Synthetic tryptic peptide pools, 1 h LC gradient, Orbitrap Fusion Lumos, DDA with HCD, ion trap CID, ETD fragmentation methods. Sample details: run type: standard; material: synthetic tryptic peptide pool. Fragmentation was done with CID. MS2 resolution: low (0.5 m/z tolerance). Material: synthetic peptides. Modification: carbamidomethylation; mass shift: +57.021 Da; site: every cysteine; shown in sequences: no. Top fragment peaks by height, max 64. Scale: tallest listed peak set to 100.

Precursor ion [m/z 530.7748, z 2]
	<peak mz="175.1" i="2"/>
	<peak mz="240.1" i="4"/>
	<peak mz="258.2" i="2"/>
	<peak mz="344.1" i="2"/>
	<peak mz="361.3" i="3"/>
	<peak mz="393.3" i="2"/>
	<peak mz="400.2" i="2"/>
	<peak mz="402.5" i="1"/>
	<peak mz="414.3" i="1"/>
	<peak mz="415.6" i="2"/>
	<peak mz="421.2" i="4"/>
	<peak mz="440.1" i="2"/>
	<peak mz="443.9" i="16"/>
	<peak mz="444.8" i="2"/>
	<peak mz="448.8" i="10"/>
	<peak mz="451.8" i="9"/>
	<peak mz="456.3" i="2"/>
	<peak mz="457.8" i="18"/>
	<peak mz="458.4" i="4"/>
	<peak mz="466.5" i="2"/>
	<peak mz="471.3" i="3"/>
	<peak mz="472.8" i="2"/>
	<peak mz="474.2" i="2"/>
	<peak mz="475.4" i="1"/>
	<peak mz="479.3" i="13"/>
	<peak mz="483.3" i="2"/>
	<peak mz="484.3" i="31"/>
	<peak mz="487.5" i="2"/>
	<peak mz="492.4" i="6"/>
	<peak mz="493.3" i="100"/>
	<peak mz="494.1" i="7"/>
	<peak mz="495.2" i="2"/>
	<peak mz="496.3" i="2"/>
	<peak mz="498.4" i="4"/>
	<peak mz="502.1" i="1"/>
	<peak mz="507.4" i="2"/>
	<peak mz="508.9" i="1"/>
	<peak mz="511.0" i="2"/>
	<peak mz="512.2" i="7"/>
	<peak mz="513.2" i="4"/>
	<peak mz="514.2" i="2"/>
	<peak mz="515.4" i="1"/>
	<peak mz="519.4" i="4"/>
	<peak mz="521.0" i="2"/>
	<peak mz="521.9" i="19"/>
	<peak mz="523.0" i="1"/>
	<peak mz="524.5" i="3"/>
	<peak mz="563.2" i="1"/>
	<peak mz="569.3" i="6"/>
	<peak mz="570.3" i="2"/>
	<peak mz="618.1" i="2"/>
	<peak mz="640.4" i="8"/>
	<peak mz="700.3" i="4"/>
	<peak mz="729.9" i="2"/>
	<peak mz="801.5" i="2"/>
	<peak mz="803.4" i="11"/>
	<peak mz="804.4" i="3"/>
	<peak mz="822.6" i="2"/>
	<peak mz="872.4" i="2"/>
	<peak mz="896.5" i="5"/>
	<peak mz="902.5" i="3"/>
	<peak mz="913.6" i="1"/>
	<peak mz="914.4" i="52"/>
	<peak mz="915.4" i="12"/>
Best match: ASVYAAHTLAG (prob. 0.99)
Molecular formula: C47H73N13O15 | Calculated mass: 1059.5349 Da | Bond coverage: 9 of 10 | Observed mass: 1059.535 Da | Order not shown by the fragments: A1-S2
Peaks accounted for:
361.3  y4
498.4  y5
569.3  y6
640.4  y7
803.4  y8
902.5  y9
451.8  y9^2
421.2  b4
700.3  b7
801.5  b8
914.4  b9
457.8  b9^2
493.3  b10^2
240.1  b3-18
474.2  b5-18
896.5  b9-18
448.8  b9-18^2
484.3  b10-18^2
521.9  precursor-18^2
570.3  y6 isotope
804.4  y8 isotope
915.4  b9 isotope